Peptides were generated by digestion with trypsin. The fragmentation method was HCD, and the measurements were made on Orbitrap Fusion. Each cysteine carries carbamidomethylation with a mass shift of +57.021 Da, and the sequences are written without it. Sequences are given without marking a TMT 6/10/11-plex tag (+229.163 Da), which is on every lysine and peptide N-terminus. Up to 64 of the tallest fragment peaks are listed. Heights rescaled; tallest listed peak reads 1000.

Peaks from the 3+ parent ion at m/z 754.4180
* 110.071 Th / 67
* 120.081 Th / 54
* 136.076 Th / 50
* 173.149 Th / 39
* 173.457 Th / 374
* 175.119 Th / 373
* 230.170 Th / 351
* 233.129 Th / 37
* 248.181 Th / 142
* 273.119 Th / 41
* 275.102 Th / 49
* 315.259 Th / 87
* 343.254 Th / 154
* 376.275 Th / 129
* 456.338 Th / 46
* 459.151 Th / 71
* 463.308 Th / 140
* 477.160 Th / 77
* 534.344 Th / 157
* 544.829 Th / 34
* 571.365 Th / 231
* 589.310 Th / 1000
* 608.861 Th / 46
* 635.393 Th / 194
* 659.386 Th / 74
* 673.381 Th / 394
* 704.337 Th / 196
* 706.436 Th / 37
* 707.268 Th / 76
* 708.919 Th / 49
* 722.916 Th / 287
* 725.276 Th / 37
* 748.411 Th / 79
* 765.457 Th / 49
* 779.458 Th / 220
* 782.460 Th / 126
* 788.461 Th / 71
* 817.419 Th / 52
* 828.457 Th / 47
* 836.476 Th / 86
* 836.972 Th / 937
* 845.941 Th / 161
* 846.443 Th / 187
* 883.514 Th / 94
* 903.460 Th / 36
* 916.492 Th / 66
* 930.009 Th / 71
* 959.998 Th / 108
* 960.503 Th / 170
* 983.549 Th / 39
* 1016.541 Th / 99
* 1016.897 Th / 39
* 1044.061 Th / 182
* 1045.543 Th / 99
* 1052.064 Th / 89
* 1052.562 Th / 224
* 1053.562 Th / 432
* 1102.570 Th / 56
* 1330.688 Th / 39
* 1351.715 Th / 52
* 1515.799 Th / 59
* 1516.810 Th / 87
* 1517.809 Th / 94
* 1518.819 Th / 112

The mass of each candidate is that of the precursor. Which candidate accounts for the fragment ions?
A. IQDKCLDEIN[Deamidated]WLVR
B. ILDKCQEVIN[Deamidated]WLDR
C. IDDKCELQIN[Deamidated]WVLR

It is B, ILDKCQEVIN[Deamidated]WLDR.

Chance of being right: 0.99
Peak annotations: 175.119 y1+, 230.170 whole tag, 273.119 y2-NH3+, 315.259 a1+, 343.254 b1+, 456.338 b2+, 544.829 b5++, 571.365 b3+, 589.310 y4+, 608.861 b6++, 673.381 b7++, 704.337 y5+, 722.916 b8++, 748.411 parent-H2O+++, 779.458 b9++, 817.419 y6+, 828.457 b10-NH3++, 836.972 b10++, 845.941 y11++, 846.443 y11++ M+1, 903.460 y12++, 916.492 y7+, 930.009 b11++, 959.998 y13++, 960.503 y13++ M+1, 1044.061 b13++